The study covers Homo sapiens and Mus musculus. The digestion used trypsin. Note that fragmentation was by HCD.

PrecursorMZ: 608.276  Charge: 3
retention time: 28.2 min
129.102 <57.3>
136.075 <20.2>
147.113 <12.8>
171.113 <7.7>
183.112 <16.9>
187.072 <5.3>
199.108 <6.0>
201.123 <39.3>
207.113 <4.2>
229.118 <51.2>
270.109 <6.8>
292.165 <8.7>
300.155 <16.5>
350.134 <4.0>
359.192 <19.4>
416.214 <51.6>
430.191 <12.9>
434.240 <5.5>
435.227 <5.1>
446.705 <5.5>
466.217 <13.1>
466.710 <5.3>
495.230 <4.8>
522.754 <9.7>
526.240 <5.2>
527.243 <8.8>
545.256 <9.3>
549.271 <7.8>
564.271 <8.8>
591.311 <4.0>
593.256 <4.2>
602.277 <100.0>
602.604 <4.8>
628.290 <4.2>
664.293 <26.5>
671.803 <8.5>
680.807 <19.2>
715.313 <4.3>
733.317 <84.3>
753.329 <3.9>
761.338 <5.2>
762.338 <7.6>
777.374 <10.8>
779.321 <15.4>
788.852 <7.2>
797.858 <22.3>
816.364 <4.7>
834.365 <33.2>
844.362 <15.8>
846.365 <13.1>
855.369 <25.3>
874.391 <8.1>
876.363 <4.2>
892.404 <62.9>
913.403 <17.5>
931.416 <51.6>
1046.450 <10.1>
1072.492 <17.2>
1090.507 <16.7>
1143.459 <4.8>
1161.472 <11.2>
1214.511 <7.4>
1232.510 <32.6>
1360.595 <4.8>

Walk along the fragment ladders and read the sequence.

Neutral mass 1821.806 Da (precursor m/z 608.276, 3+).

y ladder, starting at 19.018 for water plus a proton, read from the C-terminus:
y1 147.113: +128.095 = K
y3 359.192: +212.079 = a gap that fits D + P (order open)
y4 416.214: +57.022 = G
y5 545.256: +129.042 = E
y6 602.277: +57.021 = G
y7 733.317: +131.040 = M
y8 834.365: +101.048 = T
y9 931.416: +97.051 = P
y10 1046.450: +115.034 = D
y11 1161.472: +115.022 = D
y12 1232.510: +71.038 = A
y13 1360.595: +128.085 = K
What remains between the final y ion and the whole peptide (MH+)? 462.22 = an unresolved gap

b ladder from the N-terminus, baseline proton = 1.007:
b2 229.118: +228.111 = a gap that fits D + L/I, or E + V, or M + P (order open)
b3 300.155: +71.037 = A
b5 591.311: +291.156 = a gap that fits K + Y (order open)
b? 777.374: +186.063 = a gap that fits W, or A + D, or E + G (order open)
b? 892.404: +115.030 = D
b? 1090.507: +198.103 = a gap that fits P + T (order open)

From b 300.155, y 1360.595 and the neutral mass: 163.07 = Y

Together the steps give <228.111>AYKADDPTMGEG<212.079>K, with each open stretch written as its mass.

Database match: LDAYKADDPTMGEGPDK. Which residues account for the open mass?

- LD: calculated 228.111, observed 228.111
- PD: calculated 212.080, observed 212.079
Peptide mass: 1821.809 Da (calculated).

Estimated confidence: high
Ions assigned: y(6) = 602.277, y(7) = 733.317, b(8) = 892.404, y(1)-H2O = 129.102, y(4) = 416.214, y(9) = 931.416, b(2) = 229.118, a(2) = 201.123, y(8) = 834.365, y(12) = 1232.510, y(16)^2+ = 855.369, y(15)^2+ = 797.858, Y immonium = 136.075, y(3) = 359.192, y(13)^2+ = 680.807, y(9)-H2O = 913.403, b(10)-H2O = 1072.492, b(10) = 1090.507, b(3) = 300.155, y(16)-H2O^2+ = 846.365, y(9)^2+ = 466.217, internal-KADD = 430.191, y(1) = 147.113, y(11) = 1161.472, b(7) = 777.374, y(10) = 1046.450, y(5) = 545.256, y(5)-H2O = 527.243, internal-YK = 292.165, y(13)-H2O^2+ = 671.803, b(8)-H2O = 874.391, internal-PT-CO = 171.113, y(14)^2+ = 762.338, y(15)-H2O^2+ = 788.852, internal-GPD = 270.109, internal-PT = 199.108, b(8)^2+ = 446.705, internal-AYKA = 434.240, internal-DA = 187.072, y(11)-H2O = 1143.459, y(13) = 1360.595, parent-NH3^3+ = 602.604, b(9)^2+ = 495.230, y(7)-H2O = 715.313, b(5) = 591.311, internal-DAY = 350.134, y(14)-H2O^2+ = 753.329